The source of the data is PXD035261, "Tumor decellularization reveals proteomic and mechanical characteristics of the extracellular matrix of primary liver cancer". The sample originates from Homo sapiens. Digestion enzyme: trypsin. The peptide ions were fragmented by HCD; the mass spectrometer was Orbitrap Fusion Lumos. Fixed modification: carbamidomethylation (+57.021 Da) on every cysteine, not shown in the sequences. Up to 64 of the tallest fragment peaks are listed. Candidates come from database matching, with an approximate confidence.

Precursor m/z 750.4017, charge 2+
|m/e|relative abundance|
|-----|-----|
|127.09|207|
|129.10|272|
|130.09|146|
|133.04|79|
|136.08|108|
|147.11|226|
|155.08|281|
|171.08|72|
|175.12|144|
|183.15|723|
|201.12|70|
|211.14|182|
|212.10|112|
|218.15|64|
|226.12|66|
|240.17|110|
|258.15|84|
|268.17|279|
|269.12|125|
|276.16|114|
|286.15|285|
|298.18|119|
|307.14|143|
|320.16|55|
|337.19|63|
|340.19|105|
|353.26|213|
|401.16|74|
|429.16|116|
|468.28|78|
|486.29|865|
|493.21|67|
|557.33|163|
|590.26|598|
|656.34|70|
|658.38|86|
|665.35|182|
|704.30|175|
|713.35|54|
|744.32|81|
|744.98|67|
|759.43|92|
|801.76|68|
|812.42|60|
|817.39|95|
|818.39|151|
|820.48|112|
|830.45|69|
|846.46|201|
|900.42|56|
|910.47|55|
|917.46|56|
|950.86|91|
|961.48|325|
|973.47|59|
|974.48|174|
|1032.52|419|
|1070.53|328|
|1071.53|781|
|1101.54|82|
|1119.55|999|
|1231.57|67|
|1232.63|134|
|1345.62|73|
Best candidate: LGPISADSTTAPLEK
Confidence: 99%
Modified residues: none | Molecular formula: C65H110N16O24 | Calculated monoisotopic mass: 1498.7879 Da | Precursor error: +0.6 ppm | Intensity explained: 44% | Backbone bonds with an ion: 12 of 14 | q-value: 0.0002 | Species: Homo sapiens | Residues the ladder does not order: L1-G2, P12-L13
Fragment annotation: 147.11 = y1 | 276.16 = y2 | 486.29 = y4 | 557.33 = y5 | 658.38 = y6 | 759.43 = y7 | 846.46 = y8 | 961.48 = y9 | 1032.52 = y10 | 1119.55 = y11 | 1232.63 = y12 | 665.35 = y13 2+ | 268.17 = b3 | 468.28 = b5 | 129.10 = y1-H2O | 130.09 = y1-NH3 | 258.15 = y2-H2O | 1101.54 = y11-H2O | 656.34 = y13-H2O 2+ | 240.17 = a3 | 298.18 = PIS internal | 340.19 = PLE internal